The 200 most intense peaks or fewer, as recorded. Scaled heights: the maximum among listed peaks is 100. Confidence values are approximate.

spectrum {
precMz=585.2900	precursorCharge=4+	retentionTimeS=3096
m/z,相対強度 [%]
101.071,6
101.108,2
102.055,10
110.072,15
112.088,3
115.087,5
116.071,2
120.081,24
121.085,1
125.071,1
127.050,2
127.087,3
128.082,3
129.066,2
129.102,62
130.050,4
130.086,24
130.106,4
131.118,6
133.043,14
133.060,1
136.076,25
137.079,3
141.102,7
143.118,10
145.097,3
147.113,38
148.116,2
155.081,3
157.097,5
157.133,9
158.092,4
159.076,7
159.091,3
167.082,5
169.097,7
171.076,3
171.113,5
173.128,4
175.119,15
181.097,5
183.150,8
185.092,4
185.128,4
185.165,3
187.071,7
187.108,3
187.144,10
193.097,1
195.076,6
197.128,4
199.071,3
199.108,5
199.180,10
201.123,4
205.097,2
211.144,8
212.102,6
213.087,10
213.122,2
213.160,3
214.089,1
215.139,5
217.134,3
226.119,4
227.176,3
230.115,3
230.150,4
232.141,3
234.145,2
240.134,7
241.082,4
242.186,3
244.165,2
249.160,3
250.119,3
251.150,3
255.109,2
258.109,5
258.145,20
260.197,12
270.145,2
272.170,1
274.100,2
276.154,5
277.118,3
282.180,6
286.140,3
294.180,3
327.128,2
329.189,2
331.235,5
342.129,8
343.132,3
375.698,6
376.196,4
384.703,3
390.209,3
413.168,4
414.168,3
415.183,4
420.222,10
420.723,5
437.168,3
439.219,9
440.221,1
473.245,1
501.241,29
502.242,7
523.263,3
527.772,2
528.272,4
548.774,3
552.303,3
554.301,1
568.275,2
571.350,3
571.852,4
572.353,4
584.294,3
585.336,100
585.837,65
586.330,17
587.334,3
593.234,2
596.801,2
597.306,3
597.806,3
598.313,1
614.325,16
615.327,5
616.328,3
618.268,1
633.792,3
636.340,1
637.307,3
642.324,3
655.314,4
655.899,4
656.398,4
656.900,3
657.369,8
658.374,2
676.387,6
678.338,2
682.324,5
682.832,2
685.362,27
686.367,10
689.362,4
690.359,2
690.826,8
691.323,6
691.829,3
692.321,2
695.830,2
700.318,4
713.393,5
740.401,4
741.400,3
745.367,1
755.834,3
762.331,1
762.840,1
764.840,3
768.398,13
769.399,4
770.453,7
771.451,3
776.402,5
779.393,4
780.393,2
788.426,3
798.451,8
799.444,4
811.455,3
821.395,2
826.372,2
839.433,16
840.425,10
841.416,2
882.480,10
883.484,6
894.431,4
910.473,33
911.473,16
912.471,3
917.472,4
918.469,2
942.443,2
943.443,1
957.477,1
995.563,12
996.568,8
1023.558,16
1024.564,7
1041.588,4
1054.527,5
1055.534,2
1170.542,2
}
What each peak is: 147.113 -> y1, 276.154 -> y2, 439.219 -> y3, 552.303 -> y4, 689.362 -> y5, 788.426 -> y6, 917.472 -> y7, 1054.527 -> y8, 527.772 -> y8^2, 690.826 -> y11^2, 501.241 -> b4, 614.325 -> b5, 685.362 -> b6, 798.451 -> b7, 528.272 -> b9^2, 129.102 -> y1-H2O, 130.086 -> y1-NH3, 258.145 -> y2-H2O, 762.331 -> y12-NH3^2, 255.109 -> b2-NH3, 633.792 -> b11-H2O^2, 473.245 -> a4, 586.330 -> a5, 657.369 -> a6, 770.453 -> a7, 327.128 -> int(PN(+0.98)N), 593.234 -> int(PN(+0.98)NHE), 101.071 -> immonium Q, 101.108 -> immonium K, 102.055 -> immonium E, 110.072 -> immonium H, 112.088 -> immonium R-NH3, 133.043 -> immonium C(cam), 136.076 -> immonium Y, 130.106 -> y1-H2O+i, 137.079 -> immonium Y+i, 148.116 -> y1+i, 440.221 -> y3+i, 502.242 -> b4+i, 587.334 -> a5+i, 615.327 -> b5+i, 616.328 -> b5+2i, 658.374 -> a6+i, 686.367 -> b6+i, 690.359 -> y5+i, 691.323 -> y11^2+i, 691.829 -> y11^2+2i, 762.840 -> y12-NH3^2+i, 771.451 -> a7+i, 918.469 -> y7+i, 1055.534 -> y8+i
Candidate sequences:
1) DRTQIAIC(+57.02)PN(+0.98)NHEVHIYEK (prob. 35%)
2) DRTQIAIC(+57.02)PNN(+0.98)HEVHIYEK (prob. 30%)
3) DRTQIAIC(+57.02)PNNHEVHIYEK isolated at M+1 (prob. 25%)
Protein: Actin-related protein 2/3 complex subunit 1B (ARPC1B, O15143) | Precursor neutral mass: 2337.131 Da

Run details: Sample species: Homo sapiens. Conditions of this sample: material: peripheral blood mononuclear cells; treatment: inflammatory stimulation; extract: nuclear proteins; method: Q Exactive LC-MS/MS. Protein digestion was performed with trypsin. MS2 fragmentation method: HCD.